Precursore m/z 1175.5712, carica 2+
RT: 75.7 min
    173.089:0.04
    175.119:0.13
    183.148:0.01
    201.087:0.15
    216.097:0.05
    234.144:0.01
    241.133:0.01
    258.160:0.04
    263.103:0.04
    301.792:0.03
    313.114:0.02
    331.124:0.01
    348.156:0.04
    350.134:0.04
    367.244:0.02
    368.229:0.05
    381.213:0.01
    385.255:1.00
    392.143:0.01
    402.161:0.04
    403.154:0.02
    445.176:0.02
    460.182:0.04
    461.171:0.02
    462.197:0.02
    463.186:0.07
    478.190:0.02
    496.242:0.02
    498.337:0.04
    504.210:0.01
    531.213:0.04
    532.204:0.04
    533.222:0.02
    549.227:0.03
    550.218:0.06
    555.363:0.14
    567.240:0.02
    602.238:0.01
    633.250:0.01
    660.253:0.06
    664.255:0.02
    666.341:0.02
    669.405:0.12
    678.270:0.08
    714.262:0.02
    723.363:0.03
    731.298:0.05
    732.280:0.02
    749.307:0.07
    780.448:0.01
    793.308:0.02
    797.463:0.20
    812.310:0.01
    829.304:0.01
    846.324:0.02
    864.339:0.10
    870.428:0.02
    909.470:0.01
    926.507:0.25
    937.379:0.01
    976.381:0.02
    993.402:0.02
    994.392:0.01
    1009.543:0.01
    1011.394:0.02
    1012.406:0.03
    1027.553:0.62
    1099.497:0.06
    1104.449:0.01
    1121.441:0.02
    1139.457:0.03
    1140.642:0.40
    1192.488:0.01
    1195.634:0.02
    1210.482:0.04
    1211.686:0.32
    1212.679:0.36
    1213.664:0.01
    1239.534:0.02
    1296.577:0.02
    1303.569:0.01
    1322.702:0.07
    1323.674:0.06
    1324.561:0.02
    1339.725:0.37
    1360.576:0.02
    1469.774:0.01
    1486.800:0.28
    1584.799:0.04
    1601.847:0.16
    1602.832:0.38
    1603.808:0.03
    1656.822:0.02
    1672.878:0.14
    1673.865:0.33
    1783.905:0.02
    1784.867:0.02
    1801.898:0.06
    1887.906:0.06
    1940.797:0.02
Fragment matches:
* 175.119 = y1+
* 385.255 = y3+
* 498.337 = y4+
* 555.363 = y5+
* 669.405 = y6+
* 797.463 = y7+
* 926.507 = y8+
* 1027.553 = y9+
* 1140.642 = y10+
* 1211.686 = y11+
* 1339.725 = y12+
* 1486.800 = y13+
* 1601.847 = y14+
* 1672.878 = y15+
* 201.087 = b2+
* 348.156 = b3+
* 463.186 = b4+
* 550.218 = b5+
* 678.270 = b6+
* 749.307 = b7+
* 864.339 = b8+
* 1011.394 = b9+
* 1139.457 = b10+
* 1210.482 = b11+
* 367.244 = y3-H2O+
* 368.229 = y3-NH3+
* 780.448 = y7-NH3+
* 909.470 = y8-NH3+
* 1009.543 = y9-H2O+
* 1322.702 = y12-NH3+
* 1469.774 = y13-NH3+
* 1584.799 = y14-NH3+
* 1783.905 = y16-NH3+
* 445.176 = b4-H2O+
* 532.204 = b5-H2O+
* 660.253 = b6-H2O+
* 731.298 = b7-H2O+
* 732.280 = b7-NH3+
* 846.324 = b8-H2O+
* 993.402 = b9-H2O+
* 994.392 = b9-NH3+
* 1121.441 = b10-H2O+
* 1192.488 = b11-H2O+
* 173.089 = a2+
* 216.097 = internal-SQ
* 263.103 = internal-FD
* 313.114 = internal-DSQ-H2O
* 331.124 = internal-DSQ
* 350.134 = internal-FDS
* 392.143 = internal-EFD
* 402.161 = internal-DSQA
* 462.197 = internal-QADF
* 478.190 = internal-FDSQ
* 1012.406 = b9+ M+1
* 1212.679 = y11+ M+1
Interpretation: AEFDSQADFQALTEQNGIPIR (prob. 99%)
PTMs: none | Molecular formula: C102H156N28O36 | Precursor error: +1.8 ppm | Cleavages seen: 18 of 20 | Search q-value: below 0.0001 | Taxon: Sordaria macrospora | Residues the ladder does not order: A1-E2, P19-I20

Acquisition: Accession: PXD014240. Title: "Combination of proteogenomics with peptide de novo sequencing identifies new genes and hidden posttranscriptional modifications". The biological source of the sample is Sordaria macrospora. Enzymatic digestion was performed using trypsin.